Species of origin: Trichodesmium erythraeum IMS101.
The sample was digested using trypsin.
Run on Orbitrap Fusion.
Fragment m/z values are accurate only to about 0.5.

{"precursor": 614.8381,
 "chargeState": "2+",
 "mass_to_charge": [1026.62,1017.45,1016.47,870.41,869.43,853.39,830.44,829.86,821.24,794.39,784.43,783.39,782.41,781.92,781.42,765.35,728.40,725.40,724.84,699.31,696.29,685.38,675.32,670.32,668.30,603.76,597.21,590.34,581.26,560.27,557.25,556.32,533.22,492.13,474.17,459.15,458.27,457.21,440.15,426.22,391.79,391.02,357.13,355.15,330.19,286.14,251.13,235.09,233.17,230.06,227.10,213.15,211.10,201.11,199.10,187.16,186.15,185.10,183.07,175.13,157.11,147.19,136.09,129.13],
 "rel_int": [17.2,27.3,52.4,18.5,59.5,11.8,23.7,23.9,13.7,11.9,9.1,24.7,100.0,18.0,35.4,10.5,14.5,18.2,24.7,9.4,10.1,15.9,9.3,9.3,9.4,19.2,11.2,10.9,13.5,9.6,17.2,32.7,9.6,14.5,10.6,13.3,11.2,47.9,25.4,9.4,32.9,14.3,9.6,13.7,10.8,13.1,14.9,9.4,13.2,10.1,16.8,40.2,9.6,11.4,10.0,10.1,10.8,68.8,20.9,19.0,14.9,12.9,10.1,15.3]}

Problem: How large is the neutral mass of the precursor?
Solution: 1227.662 Da, which is the difference m/z − 1.00728 multiplied by 2.

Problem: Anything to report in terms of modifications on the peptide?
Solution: The answer is no.

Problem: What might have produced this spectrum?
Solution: VIFSPEVPGQR
Confidence: 99%

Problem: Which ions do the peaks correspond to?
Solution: 175.13 is y1, 457.21 is y4, 556.32 is y5, 685.38 is y6, 782.41 is y7, 391.79 is y7++, 869.43 is y8, 1016.47 is y9, 213.15 is b2, 157.11 is y1-H2O, 286.14 is y2-NH3, 668.30 is y6-NH3, 765.35 is y7-NH3, 185.10 is a2, 458.27 is y4 M+1, 783.39 is y7 M+1, 870.41 is y8 M+1, 1017.45 is y9 M+1

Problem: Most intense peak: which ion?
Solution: The ion at m/z 782.41 is y7, corresponding to the last 7 residues (PEVPGQR), charge 1+.

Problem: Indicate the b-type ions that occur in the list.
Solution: b2.

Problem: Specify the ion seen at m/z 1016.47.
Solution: Ion: y9. m/z: 1016.47. Corresponds to the last 9 residues (FSPEVPGQR), charge 1+.